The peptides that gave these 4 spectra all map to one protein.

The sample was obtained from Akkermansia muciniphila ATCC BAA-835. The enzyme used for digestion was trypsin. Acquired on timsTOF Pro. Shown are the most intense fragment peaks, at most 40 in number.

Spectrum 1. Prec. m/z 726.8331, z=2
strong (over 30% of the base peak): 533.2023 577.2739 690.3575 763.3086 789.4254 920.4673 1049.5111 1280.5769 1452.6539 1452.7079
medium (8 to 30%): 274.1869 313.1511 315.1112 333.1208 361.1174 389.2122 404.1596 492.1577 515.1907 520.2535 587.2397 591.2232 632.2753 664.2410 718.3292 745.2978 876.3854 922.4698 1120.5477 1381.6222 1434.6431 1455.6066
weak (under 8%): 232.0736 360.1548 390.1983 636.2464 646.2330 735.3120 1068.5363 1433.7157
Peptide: ATC(+57.02)AEMVLGMDVR [very strong, 99%]
Identified fragments:
ion	m/z
C(+57.02)A internal	232.0736
y2	274.1869
b3-H2O	315.1112
b3	333.1208
EMV internal	360.1548
C(+57.02)AE internal	361.1174
y3	389.2122
b4	404.1596
C(+57.02)AEM internal	492.1577
b5-H2O	515.1907
y4	520.2535
b5	533.2023
y5	577.2739
y11-NH3++	632.2753
a6	636.2464
b6-H2O	646.2330
b6	664.2410
y6	690.3575
a7	735.3120
b7-H2O	745.2978
b7	763.3086
y7	789.4254
b8	876.3854
y8	920.4673
y9	1049.5111
y10	1120.5477
y11	1280.5769
y12	1381.6222
p	1452.6539

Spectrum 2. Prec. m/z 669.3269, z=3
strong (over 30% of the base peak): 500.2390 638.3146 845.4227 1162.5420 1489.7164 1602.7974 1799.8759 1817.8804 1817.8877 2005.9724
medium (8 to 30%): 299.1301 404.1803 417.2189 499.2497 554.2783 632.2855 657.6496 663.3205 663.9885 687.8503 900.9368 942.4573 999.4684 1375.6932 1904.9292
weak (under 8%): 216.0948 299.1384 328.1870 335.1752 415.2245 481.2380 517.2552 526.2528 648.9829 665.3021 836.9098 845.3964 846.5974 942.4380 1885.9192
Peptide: TSQSLDVLYGPYQHQNR [very strong, 99%]
Identified fragments:
ion	m/z
b3-H2O	299.1384
LDV internal	328.1870
b4	404.1803
y3	417.2189
b5-H2O	499.2497
y8++	500.2390
b5	517.2552
y4	554.2783
b6	632.2855
y10++	638.3146
p-H2O+++	663.3205
y5-NH3	665.3021
y11++	687.8503
y14-NH3++	836.9098
y6	845.3964
y14++	845.4227
y15-NH3++	900.9368
y7	942.4573
y8	999.4684
y9	1162.5420
y12	1489.7164
y13	1602.7974
y15-H2O	1799.8759
y15	1817.8877
y16	1904.9292
p	2005.9724

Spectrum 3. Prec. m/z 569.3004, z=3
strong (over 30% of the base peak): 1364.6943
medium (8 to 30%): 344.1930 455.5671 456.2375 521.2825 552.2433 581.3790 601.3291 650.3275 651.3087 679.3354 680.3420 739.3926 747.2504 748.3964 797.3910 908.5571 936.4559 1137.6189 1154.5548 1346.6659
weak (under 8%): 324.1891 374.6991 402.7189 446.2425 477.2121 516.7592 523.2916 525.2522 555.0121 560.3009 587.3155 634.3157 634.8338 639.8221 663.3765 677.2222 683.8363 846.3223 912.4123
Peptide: EVLPLKNDFEAQFR [very strong, 99%]
Identified fragments:
ion	m/z
b3-H2O	324.1891
y11+++	455.5671
y4	521.2825
y5	650.3275
y12++	739.3926
y6	797.3910
y7	912.4123
y9	1154.5548
y11	1364.6943

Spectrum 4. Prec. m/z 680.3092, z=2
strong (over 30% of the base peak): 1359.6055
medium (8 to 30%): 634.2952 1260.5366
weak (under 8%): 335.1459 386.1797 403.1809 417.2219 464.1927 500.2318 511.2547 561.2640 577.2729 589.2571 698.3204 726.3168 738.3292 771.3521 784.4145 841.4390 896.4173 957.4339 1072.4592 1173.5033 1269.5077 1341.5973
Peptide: VSTDWHGLEC(+57.02)R [very strong, 99%]
Identified fragments:
ion	m/z
y2	335.1459
y6++	386.1797
b4	403.1809
y3	464.1927
a5	561.2640
y4	577.2729
b5	589.2571
y5	634.2952
a6	698.3204
b6	726.3168
y6	771.3521
b8	896.4173
y7	957.4339
y8	1072.4592
y9	1173.5033
y10	1260.5366
p	1359.6055

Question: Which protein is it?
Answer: PDZ domain-containing protein (Amuc_2107, B2UPN8).

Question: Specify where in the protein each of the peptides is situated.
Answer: EVLPLKNDFEAQFR (72-85), TSQSLDVLYGPYQHQNR (437-453), ATCAEMVLGMDVR (1052-1064), VSTDWHGLECR (1273-1283).

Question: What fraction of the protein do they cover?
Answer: 55 of its 1458 residues (4%).